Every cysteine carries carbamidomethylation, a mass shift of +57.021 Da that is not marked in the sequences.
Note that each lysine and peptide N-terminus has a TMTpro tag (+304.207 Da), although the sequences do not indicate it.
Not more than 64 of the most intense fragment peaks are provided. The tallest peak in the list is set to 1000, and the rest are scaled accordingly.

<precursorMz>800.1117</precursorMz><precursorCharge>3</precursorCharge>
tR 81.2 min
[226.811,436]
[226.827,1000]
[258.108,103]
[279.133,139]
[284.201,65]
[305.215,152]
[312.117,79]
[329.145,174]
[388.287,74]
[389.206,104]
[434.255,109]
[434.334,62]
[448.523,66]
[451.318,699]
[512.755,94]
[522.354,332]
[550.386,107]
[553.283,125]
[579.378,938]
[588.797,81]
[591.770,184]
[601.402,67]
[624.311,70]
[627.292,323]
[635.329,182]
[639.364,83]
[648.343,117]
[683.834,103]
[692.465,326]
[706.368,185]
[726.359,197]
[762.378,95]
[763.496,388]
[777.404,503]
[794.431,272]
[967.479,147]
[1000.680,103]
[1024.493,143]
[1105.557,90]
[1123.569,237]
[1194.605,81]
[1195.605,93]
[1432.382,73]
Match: NSEAAW(kyn)GVAQEAIAIGAK
Confidence: strong
Modifications: oxidation to kynurenine on W6
Elemental formula: C93[13C]14H174N24[15N]4O33
Calculated mass: 2397.3149 Da
Mass error: -0.7 ppm
Matched intensity: 56%
Residues whose order the peaks leave open: N1-E3, Q10-I13
Annotation: {"QE internal": 258.108, "cleaved tag": 305.215, "AQE internal": 329.145, "y1": 451.318, "y2": 522.354, "y3": 579.378, "b3": 635.329, "y4": 692.465, "b4": 706.368, "y5": 763.496, "b5": 777.404, "p-NH3+++": 794.431, "b6": 967.479, "b7": 1024.493, "b8-H2O": 1105.557, "b8": 1123.569, "b9": 1194.605, "b9 isotope": 1195.605}

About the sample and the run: Protein cleavage by trypsin. Run on Orbitrap Fusion Lumos.